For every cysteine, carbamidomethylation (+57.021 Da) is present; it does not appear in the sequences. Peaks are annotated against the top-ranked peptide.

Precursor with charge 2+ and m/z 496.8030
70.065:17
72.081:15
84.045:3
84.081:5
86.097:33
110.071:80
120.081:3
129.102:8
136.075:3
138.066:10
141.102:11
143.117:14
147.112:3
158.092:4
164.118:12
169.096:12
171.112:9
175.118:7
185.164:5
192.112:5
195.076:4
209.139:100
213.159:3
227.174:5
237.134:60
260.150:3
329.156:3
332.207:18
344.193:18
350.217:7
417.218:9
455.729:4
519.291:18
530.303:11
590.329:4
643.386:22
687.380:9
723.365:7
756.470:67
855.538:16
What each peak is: 175.118 -> y1; 417.218 -> y4; 530.303 -> y5; 643.386 -> y6; 756.470 -> y7; 855.538 -> y8; 237.134 -> b2; 350.217 -> b3; 158.092 -> y1-NH3; 329.156 -> y3-NH3; 332.207 -> b3-H2O; 209.139 -> a2; 185.164 -> internal VI-CO; 213.159 -> internal VI; 227.174 -> internal IL; 72.081 -> imm V; 86.097 -> imm L/I; 110.071 -> imm H
Suggested sequence: HVILLANGR
Match confidence: very strong, 99%
Other possibilities: -
Modified residues: none
Formula: C44H77N15O11
Error: -1.3 ppm
Matched intensity: 72%
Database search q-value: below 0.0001
Protein match: Adenosylhomocysteinase (SAH1, P39954)
Species: Saccharomyces cerevisiae
Measured neutral mass: 991.591 Da
Order taken from the database: A6-G8

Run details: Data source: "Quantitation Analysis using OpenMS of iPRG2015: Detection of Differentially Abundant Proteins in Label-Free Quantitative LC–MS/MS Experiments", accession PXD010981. Sample origin: Saccharomyces cerevisiae. Experimental condition: strain: S288c (ATCC 204508); material: tryptic digest of whole cells with spiked-in protein digests; spike-in mixture: sample 1. The proteins had been digested by trypsin. Acquisition: HCD on Q Exactive.